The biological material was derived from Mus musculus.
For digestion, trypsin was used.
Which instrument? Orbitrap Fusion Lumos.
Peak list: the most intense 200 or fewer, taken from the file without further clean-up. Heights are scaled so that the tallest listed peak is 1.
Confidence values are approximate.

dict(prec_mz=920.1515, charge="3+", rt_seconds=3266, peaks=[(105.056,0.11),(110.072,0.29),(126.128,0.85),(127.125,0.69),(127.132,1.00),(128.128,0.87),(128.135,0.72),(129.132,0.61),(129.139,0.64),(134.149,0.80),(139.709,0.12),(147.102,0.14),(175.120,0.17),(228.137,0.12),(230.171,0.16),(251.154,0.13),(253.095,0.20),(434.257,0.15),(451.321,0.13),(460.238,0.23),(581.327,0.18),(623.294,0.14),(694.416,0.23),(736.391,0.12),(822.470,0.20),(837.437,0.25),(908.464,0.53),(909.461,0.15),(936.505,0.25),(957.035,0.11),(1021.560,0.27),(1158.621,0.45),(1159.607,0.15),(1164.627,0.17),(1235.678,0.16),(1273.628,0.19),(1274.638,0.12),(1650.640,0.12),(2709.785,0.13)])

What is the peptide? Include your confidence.
(+304.21)-EFLQNLDALHDHLATIYPGMR
Conf.: 99%

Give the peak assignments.
110.07 → imm H
126.13 → reporter ion
127.13 → reporter ion
127.13 → reporter ion
128.13 → reporter ion
128.14 → reporter ion
129.13 → reporter ion
129.14 → reporter ion
134.15 → reporter ion
175.12 → y1
228.14 → NL internal
253.10 → HD internal
434.26 → b1
460.24 → y4
581.33 → b2
623.29 → y5
694.42 → b3
736.39 → y6
822.47 → b4
837.44 → y7
908.46 → y8
909.46 → y8 13C
936.51 → b5
1021.56 → y9
1158.62 → y10
1164.63 → b7
1235.68 → b8
1273.63 → y11
1274.64 → y11 13C

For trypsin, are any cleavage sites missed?
No, none.

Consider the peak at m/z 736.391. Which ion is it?
m/z 736.391, ion y6, the last 6 residues (IYPGMR), charge 1+.